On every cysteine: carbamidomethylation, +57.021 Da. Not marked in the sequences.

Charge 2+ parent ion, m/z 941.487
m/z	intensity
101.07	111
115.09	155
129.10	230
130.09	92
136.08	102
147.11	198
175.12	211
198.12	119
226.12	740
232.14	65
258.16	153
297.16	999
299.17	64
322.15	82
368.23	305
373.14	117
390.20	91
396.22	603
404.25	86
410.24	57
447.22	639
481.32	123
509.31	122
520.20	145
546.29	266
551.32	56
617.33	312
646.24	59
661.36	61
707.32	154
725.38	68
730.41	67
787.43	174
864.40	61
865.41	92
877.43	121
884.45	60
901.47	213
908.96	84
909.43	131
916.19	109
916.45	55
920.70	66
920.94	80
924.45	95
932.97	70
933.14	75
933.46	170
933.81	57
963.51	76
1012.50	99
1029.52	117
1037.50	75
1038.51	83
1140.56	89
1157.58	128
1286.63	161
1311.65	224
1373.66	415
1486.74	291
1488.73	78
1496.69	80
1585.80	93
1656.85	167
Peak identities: 101.07: imm. Q, 129.10: y1-H2O, 130.09: y1-NH3, 147.11: y1, 198.12: a2, 226.12: b2, 297.16: b3, 299.17: int(QAV), 368.23: a4, 390.20: y4, 396.22: b4, 447.22: y5, 481.32: a5, 509.31: b5, 546.29: y6, 617.33: y7, 725.38: b7, 730.41: y8, 787.43: y9, 884.45: y10-NH3, 901.47: y10, 932.97: precursor-NH3^2, 1012.50: y11-NH3, 1029.52: y11, 1140.56: y12-NH3, 1157.58: y12, 1286.63: y13, 1373.66: y14, 1486.74: y15, 1585.80: y16, 1656.85: y17
Putative peptide: PQAVLSEQQNGLAVGGGEK
Est. probability: 99%
Intensity explained: 69%
Bond coverage: 15 of 18
Source protein: Solute carrier family 38 member 10 (SLC38A10, Q9HBR0)
Position in protein: 607-625
Taxon: Homo sapiens
Residues the ladder does not order: P1-Q2, G16-E18

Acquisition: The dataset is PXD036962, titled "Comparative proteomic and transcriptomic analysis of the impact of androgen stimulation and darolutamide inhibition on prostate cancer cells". The sample under study is from Homo sapiens. Androgen-sensitive VCaP prostate cancer cells were stimulated with the synthetic androgen R1881 and treated with the AR antagonist darolutamide, and profiled by label-free proteomics at two time points. The study compares protein responses with transcript responses to androgen stimulation and AR inhibition. Proteolysis: trypsin. Instrument and fragmentation method: Q Exactive Plus, HCD.